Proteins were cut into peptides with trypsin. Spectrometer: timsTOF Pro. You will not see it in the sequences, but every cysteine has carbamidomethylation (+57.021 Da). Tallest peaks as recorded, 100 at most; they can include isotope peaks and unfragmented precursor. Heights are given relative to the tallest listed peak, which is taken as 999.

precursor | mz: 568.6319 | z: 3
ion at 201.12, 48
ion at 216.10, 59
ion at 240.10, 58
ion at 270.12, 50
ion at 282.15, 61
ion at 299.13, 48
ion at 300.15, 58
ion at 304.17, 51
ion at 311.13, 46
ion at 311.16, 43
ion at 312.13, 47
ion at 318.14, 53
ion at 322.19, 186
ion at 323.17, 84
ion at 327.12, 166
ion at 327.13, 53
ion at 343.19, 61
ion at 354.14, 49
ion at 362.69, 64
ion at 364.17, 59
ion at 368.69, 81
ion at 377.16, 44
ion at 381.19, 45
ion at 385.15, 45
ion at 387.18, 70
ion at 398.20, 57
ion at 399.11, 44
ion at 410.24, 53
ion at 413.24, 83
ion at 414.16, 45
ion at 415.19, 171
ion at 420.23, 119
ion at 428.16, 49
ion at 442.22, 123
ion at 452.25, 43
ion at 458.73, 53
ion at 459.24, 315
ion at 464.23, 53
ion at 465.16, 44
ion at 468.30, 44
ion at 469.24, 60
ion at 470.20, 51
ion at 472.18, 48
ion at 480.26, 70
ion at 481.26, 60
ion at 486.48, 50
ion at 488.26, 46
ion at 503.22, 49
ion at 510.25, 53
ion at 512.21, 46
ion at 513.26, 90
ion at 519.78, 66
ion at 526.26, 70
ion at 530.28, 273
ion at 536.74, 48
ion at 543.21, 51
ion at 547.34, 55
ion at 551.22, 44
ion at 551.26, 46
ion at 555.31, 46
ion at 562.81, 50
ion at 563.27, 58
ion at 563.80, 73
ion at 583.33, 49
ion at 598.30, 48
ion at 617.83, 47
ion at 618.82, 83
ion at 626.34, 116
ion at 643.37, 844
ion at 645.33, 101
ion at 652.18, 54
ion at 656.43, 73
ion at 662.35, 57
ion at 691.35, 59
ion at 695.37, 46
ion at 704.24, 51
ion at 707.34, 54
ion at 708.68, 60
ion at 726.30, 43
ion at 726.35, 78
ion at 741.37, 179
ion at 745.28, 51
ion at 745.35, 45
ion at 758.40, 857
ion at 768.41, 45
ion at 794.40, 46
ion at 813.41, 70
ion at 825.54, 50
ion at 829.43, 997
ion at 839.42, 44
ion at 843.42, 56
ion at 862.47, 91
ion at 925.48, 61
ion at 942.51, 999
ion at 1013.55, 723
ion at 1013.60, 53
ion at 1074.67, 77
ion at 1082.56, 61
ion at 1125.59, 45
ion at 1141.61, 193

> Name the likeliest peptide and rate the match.
#1 FLSSQQALADLAHFR | 0.99

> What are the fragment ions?
322.19 → y2
459.24 → y3
530.28 → y4
643.37 → y5
758.40 → y6
829.43 → y7
942.51 → y8
1013.55 → y9
1141.61 → y10
563.27 → b5
691.35 → b6
304.17 → y2-H2O
442.22 → y3-NH3
513.26 → y4-NH3
626.34 → y5-NH3
741.37 → y6-NH3
925.48 → y8-NH3
745.35 → b7-NH3
216.10 → int(SQ)
300.15 → int(LAD)
413.24 → int(LADL)
415.19 → int(SQQA)

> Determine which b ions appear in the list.
b5 and b6.